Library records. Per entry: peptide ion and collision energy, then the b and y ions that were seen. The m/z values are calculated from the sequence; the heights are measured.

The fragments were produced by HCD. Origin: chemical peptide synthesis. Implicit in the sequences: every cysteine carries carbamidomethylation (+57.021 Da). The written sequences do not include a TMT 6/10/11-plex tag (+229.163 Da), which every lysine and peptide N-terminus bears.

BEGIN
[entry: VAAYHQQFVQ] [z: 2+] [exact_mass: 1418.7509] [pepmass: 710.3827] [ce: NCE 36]
Ion m/z | Abund | assignment
147.076 | 16.0 | y1
246.145 | 7.0 | y2
329.239 | 8.0 | b1
386.221 | 43.0 | b5²⁺
400.276 | 10.0 | b2
450.250 | 100.0 | b6²⁺
471.313 | 30.0 | b3
514.280 | 74.0 | b7²⁺
587.814 | 13.0 | b8²⁺
634.376 | 42.0 | b4
637.348 | 2.0 | b9²⁺
771.435 | 18.0 | b5
899.494 | 4.0 | b6
1027.552 | 1.0 | b7
END

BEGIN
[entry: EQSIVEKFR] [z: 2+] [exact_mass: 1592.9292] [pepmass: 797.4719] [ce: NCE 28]
Ion m/z | Abund | assignment
175.119 | 57.0 | y1
322.187 | 23.0 | y2
359.213 | 100.0 | b1
487.271 | 56.0 | b2
554.340 | 13.0 | y7²⁺
574.303 | 49.0 | b3
618.369 | 87.0 | y8²⁺
636.882 | 18.0 | b7²⁺
679.445 | 85.0 | y3
687.387 | 42.0 | b4
710.416 | 58.0 | b8²⁺
786.456 | 45.0 | b5
808.488 | 35.0 | y4
907.556 | 52.0 | y5
915.498 | 67.0 | b6
1020.640 | 23.0 | y6
1107.672 | 46.0 | y7
1235.731 | 40.0 | y8
1419.825 | 24.0 | b8
END

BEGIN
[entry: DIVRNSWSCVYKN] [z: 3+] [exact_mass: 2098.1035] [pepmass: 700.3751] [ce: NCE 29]
Ion m/z | Abund | assignment
345.197 | 75.0 | b1
357.229 | 50.0 | b4²⁺
414.250 | 25.0 | b5²⁺
457.766 | 25.0 | b6²⁺
458.281 | 37.5 | b2
490.319 | 62.5 | y2
550.806 | 25.0 | b7²⁺
557.350 | 25.0 | b3
594.322 | 25.0 | b8²⁺
653.382 | 100.0 | y3
674.337 | 62.5 | b9²⁺
723.872 | 37.5 | b10²⁺
752.450 | 25.0 | y4
805.403 | 25.0 | b11²⁺
877.964 | 25.0 | y12²⁺
912.481 | 12.5 | y5
999.513 | 25.0 | y6
END

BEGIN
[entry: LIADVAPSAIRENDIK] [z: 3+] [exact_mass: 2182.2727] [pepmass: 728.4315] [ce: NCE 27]
Ion m/z | Abund | assignment
343.254 | 58.0 | b1
376.276 | 27.0 | y1
456.338 | 34.0 | b2
489.360 | 83.0 | y2
502.290 | 3.0 | y6²⁺
527.375 | 14.0 | b3
558.832 | 3.0 | y7²⁺
594.351 | 2.0 | y8²⁺
604.387 | 7.0 | y3
642.402 | 76.0 | b4
668.911 | 8.0 | b11²⁺
686.393 | 25.0 | y10²⁺
718.430 | 16.0 | y4
721.912 | 18.0 | y11²⁺
733.432 | 3.0 | b12²⁺
741.471 | 27.0 | b5
771.446 | 100.0 | y12²⁺
790.454 | 4.0 | b13²⁺
812.508 | 50.0 | b6
828.960 | 21.0 | y13²⁺
847.472 | 19.0 | y5
847.967 | 92.0 | b14²⁺
864.478 | 55.0 | y14²⁺
904.509 | 7.0 | b15²⁺
921.020 | 62.0 | y15²⁺
996.593 | 3.0 | b8
1003.573 | 1.0 | y6
1067.630 | 7.0 | b9
1180.714 | 3.0 | b10
1274.727 | 1.0 | y9
1371.779 | 9.0 | y10
1442.816 | 4.0 | y11
1541.885 | 2.0 | y12
1656.912 | 1.0 | y13
1694.927 | 1.0 | b14
END

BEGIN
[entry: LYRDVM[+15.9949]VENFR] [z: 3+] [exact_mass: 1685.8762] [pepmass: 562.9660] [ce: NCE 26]
Ion m/z | Abund | assignment
175.119 | 59.0 | y1
322.187 | 7.0 | y2
331.713 | 25.0 | b3²⁺
332.674 | 6.0 | y5²⁺
343.254 | 15.0 | b1
389.226 | 100.0 | b4²⁺
406.192 | 12.0 | y6²⁺
436.230 | 46.0 | y3
438.761 | 12.0 | b5²⁺
455.726 | 8.0 | y7²⁺
506.318 | 9.0 | b2
512.278 | 17.0 | b6²⁺
561.813 | 18.0 | b7²⁺
565.273 | 36.0 | y4
626.334 | 66.0 | b8²⁺
664.341 | 49.0 | y5
672.822 | 20.0 | y10²⁺
756.890 | 79.0 | b10²⁺
811.377 | 32.0 | y6
876.514 | 8.0 | b5
910.445 | 27.0 | y7
1025.472 | 8.0 | y8
END